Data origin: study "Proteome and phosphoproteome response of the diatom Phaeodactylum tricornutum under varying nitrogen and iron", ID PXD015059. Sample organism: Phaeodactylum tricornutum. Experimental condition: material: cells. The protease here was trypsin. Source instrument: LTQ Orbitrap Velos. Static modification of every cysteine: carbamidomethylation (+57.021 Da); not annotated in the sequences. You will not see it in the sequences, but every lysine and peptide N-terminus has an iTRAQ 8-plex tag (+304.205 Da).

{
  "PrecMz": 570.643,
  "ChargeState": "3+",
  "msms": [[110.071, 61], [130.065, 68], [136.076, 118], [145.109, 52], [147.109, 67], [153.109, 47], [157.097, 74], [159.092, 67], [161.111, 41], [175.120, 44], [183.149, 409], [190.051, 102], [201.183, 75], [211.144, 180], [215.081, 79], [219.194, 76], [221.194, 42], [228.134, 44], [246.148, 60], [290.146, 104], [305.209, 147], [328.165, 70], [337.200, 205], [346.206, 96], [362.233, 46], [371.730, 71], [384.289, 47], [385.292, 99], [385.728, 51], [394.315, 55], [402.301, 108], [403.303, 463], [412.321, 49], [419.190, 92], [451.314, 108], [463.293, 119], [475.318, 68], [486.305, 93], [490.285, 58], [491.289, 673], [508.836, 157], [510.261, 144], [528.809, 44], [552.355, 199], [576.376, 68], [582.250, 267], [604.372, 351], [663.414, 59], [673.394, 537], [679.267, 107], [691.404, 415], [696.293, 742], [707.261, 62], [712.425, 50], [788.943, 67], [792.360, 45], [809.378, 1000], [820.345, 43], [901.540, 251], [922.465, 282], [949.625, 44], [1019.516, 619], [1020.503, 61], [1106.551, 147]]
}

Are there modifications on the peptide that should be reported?
No modification to report.

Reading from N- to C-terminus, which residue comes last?
Aspartate, symbol D.

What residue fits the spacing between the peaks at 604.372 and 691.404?
The separation is 87.032, consistent with serine (S) at residue mass 87.032.

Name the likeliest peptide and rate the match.
WLSPILNYERD (confidence 99%)

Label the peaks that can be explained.
136.076,Y immonium
159.092,W immonium
183.149,int(PI-CO)
211.144,int(PI)
228.134,int(LN)
290.146,y(2)
419.190,y(3)
463.293,a(1)
491.289,b(1)
510.261,y(8)++
576.376,a(2)
582.250,y(4)
604.372,b(2)
663.414,a(3)
673.394,b(3)-H2O
679.267,y(5)-NH3
691.404,b(3)
696.293,y(5)
788.943,b(10)++
792.360,y(6)-NH3
809.378,y(6)
901.540,b(5)
922.465,y(7)
1019.516,y(8)
1106.551,y(9)

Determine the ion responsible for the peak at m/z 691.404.
Identity of m/z 691.404: b(3) - the first 3 residues (WLS), charge 1+.

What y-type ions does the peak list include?
y2, y3, y4, y5, y6, y7, y8 and y9.

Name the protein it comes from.
Methionine synthase (PTTT1_LOCUS31673, A0A8J9X531), residues 605 to 615.

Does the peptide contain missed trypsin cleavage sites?
1 (after R10).